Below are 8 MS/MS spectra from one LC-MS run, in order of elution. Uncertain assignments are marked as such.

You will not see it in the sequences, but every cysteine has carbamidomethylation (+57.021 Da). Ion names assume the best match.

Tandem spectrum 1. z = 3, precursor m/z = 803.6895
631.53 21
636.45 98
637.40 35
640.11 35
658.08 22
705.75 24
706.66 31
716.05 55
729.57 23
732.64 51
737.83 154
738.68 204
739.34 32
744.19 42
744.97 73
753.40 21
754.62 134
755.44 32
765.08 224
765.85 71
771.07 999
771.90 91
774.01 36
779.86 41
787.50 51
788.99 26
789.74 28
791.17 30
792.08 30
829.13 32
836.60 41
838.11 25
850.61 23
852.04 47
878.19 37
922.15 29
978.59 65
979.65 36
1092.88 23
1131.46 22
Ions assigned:
  636.45 y(5)
  637.40 y(5) isotope
  640.11 y(13)^2
  771.07 prec-H3PO4^3
  779.86 b(15)^2
  787.50 b(16)-H3PO4^2
  838.11 b(17)-H3PO4^2
  850.61 y(7)
  978.59 y(9)
  979.65 y(9) isotope
Interpretation: S[Phospho]HS[Phospho]RQASTDAGTAGALTPQHVR isolated at M+1
Confidence: 35%
Competing matches: SHS[Phospho]RQAS[Phospho]TDAGTAGALTPQHVR isolated at M+1 - 15%; S[Phospho]HSRQAS[Phospho]TDAGTAGALTPQHVR isolated at M+1 - 15%; SHSRQAS[Phospho]T[Phospho]DAGTAGALTPQHVR isolated at M+1 - 5%
The doubt is over which residue is modified.

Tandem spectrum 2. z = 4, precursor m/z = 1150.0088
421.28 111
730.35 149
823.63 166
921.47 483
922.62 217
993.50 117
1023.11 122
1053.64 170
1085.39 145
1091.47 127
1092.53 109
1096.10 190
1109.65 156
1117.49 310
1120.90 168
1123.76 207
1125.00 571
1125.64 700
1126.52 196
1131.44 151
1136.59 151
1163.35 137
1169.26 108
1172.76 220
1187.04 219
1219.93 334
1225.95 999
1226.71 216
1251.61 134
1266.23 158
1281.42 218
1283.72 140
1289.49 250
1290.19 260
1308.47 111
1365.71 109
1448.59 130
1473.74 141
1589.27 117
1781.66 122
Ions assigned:
  730.35 b(12)^2 or y(18)^3
  823.63 y(7)
  1117.49 b(18)-H2O^2
  1131.44 a(9)
  1308.47 y(11)
Interpretation: DLSEMHEWMTQAEEEYLERDFEYKTPDELQTAVEEM[Oxidation]K isolated at M+1
Confidence: 45%
Competing matches: DLSEMHEWM[Oxidation]TQAEEEYLERDFEYKTPDELQTAVEEMK isolated at M+1 - 5%; DLSEM[Oxidation]HEWMTQAEEEYLERDFEYKTPDELQTAVEEMK isolated at M+1 - 5%
The doubt is over which residue is modified.

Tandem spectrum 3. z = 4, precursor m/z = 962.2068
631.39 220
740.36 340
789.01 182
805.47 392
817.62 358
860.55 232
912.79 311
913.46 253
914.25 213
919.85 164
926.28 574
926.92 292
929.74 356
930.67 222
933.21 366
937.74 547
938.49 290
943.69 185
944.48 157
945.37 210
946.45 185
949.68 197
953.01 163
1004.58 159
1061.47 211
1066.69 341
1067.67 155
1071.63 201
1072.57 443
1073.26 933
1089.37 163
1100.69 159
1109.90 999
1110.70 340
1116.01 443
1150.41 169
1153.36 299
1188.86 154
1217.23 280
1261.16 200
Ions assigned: no ion series assigned
Interpretation: no confident match

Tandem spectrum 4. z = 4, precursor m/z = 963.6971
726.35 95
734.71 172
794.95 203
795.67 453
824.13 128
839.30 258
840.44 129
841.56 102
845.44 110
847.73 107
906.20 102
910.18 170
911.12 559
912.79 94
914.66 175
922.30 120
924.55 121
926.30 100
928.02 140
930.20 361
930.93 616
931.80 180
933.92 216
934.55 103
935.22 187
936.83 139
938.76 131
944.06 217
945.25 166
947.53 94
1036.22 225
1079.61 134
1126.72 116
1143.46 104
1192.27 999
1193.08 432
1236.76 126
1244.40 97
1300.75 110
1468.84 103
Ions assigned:
  734.71 b(14)^2
  824.13 y(23)^3
  930.20 b(18)-H2O^2
  944.06 y(17)^2
  1036.22 y(19)^2
  1079.61 y(20)^2 or y(10)-H3PO4
  1143.46 y(21)^2
  1192.27 y(22)^2
Interpretation: KPSLVSDLPWEGASPQSPSFSGSEDSGS[Phospho]PKHQNTTK isolated at M+2
Confidence: 35%
Competing matches: KPSLVSDLPWEGASPQS[Phospho]PSFSGSEDSGSPKHQNTTK isolated at M+2 - 10%; KPSLVSDLPWEGASPQSPSFSGSEDS[Phospho]GSPKHQNTTK isolated at M+2 - 10%; KPSLVSDLPWEGASPQSPSFS[Phospho]GSEDSGSPKHQNTTK isolated at M+2 - 5%
The doubt is over which residue is modified.

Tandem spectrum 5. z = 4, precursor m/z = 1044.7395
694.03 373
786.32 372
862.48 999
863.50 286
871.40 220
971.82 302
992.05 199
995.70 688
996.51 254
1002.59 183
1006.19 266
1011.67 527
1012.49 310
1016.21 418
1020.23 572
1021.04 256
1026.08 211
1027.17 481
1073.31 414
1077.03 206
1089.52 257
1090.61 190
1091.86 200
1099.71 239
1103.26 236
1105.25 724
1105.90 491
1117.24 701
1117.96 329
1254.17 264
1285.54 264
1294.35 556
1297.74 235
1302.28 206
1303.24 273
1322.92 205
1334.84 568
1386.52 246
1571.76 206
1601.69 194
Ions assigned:
  694.03 y(13)^2
  862.48 y(8)
  863.50 y(8) isotope
  971.82 y(19)^2
  992.05 b(27)^3
  1002.59 b(18)-H3PO4^2
  1020.23 prec-H3PO4^4
  1077.03 y(21)-H2O^2
  1089.52 y(10)
  1090.61 y(10) isotope
  1091.86 b(31)-H3PO4^3
  1105.25 b(30)^3
  1117.24 b(19)^2
  1254.17 b(23)-H3PO4^2
  1303.24 b(23)^2
Interpretation: FQHPNTDMLQEKPSSPS[Phospho]PMPSSTPSPSLNLGSTEEAIR isolated at M+1
Confidence: 25%
Competing matches: FQHPNTDMLQEKPSS[Phospho]PSPMPSSTPSPSLNLGSTEEAIR isolated at M+1 - 20%; FQHPNTDMLQEKPSSPSPMPSST[Phospho]PSPSLNLGSTEEAIR isolated at M+1 - 5%; FQHPNTDMLQEKPSSPSPMPS[Phospho]STPSPSLNLGSTEEAIR isolated at M+1 - 5%
The doubt is over which residue is modified.

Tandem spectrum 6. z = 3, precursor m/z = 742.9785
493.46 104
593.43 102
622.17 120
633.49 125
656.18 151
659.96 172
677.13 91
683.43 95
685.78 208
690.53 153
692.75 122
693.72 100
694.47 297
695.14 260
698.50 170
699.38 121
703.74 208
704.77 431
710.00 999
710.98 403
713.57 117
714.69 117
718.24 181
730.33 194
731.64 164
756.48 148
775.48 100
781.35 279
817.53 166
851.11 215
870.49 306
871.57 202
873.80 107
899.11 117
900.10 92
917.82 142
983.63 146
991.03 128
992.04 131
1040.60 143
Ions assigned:
  593.43 y(5)
  710.00 prec-H3PO4^3
  756.48 y(6)
  870.49 y(7)
  871.57 y(7) isotope
  917.82 b(16)^2
  983.63 y(8)
Interpretation: LMAGQEDS[Phospho]N[Deamidated]GCINYEAFVK
Confidence: 65%
Competing matches: LMAGQEDS[Phospho]NGCINYEAFVK isolated at M+1 - 15%; LMAGQEDS[Phospho]NGCIN[Deamidated]YEAFVK - 5%
The 1 Da shift has two readings: isotope or deamidation.

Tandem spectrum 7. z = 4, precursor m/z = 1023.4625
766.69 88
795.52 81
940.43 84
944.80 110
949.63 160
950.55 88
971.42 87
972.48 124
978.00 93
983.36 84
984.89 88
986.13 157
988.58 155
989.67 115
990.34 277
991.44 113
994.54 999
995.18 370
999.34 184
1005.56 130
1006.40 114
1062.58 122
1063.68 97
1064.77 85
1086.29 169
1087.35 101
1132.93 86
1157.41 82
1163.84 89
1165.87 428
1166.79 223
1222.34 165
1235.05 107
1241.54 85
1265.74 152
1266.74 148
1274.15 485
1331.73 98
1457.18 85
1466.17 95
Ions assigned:
  795.52 y(7)
  949.63 b(10)
  950.55 b(10) isotope
  1005.56 y(18)^2
  1062.58 b(11)
  1063.68 b(11) isotope
  1165.87 y(20)^2
  1222.34 y(21)^2
  1265.74 y(22)^2
Interpretation: ATNHGVGQAILTS[Phospho]TESLCCETSSFSDKYGLGHVTEPR isolated at M+1
Confidence: 35%
Competing matches: ATNHGVGQAILT[Phospho]STESLCCETSSFSDKYGLGHVTEPR isolated at M+1 - 10%; ATNHGVGQAILTST[Phospho]ESLCCETSSFSDKYGLGHVTEPR isolated at M+1 - 10%; ATNHGVGQAILTSTES[Phospho]LCCETSSFSDKYGLGHVTEPR isolated at M+1 - 10%
The doubt is over which residue is modified.

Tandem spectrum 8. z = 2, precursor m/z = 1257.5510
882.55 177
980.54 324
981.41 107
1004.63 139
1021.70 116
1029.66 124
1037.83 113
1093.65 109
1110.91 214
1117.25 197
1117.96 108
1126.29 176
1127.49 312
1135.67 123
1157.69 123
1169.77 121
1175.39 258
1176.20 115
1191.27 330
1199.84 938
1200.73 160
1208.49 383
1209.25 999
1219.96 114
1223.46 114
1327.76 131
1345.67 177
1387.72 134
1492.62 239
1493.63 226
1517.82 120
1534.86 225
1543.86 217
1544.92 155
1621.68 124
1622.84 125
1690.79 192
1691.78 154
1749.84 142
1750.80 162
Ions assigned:
  882.55 b(9)-H3PO4
  980.54 b(9)
  981.41 b(9) isotope
  1004.63 y(8)-H2O
  1029.66 b(10)-H3PO4
  1126.29 b(20)-H3PO4^2
  1127.49 b(10)
  1169.77 y(9)
  1208.49 prec-H3PO4^2
  1345.67 b(12)
  1387.72 y(11)
  1492.62 b(13)
  1493.63 b(13) isotope
  1534.86 y(12)
  1621.68 b(14)
  1622.84 b(14) isotope
  1749.84 b(15)
  1750.80 b(15) isotope
Interpretation: RIEGGSS[Phospho]NVFSMFEQTQIQEF
Confidence: 45%
Competing matches: RIEGGS[Phospho]SNVFSMFEQTQIQEF - 45%
The doubt is over which residue is modified.

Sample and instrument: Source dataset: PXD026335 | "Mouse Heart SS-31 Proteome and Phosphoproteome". Species sampled: Mus musculus. The sample: material: heart; extract: phosphopeptide enrichment (Fe-IMAC); method: LTQ Orbitrap Velos, CID ion trap MS/MS. The protease used was trypsin. Precursor fragmentation: CID. Low-resolution MS/MS; allow 0.5 m/z on fragment masses.